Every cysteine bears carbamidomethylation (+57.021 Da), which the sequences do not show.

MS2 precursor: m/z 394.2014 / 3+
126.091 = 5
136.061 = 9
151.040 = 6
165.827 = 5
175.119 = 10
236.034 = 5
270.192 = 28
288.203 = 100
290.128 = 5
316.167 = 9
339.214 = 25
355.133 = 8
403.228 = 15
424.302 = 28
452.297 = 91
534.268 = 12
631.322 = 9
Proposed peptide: RLS[Phospho]LPMDIR (very high, 99%)
Mods: phosphorylation on S3 | Chemical formula: C47H86N15O16PS | Monoisotopic mass: 1179.5835 Da | Cleavages seen: 6 of 8 | Source protein: Cyclin-dependent kinase 18 (CDK18, Q07002) | Location: 96-104 | Observed mass: 1179.582 Da | Order not shown by the fragments: R1-L2, S3-L4
Explained peaks: 175.119 [y1], 288.203 [y2], 403.228 [y3], 534.268 [y4], 631.322 [y5], 316.167 [y5^2], 270.192 [b2], 339.214 [b3-98], 452.297 [b4-98]

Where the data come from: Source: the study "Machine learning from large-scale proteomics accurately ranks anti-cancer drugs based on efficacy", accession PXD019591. The analysed material came from Homo sapiens. Conditions of this sample: material: cancer cell line. Enzyme used for proteolysis: trypsin. The spectra were recorded on Q Exactive Plus.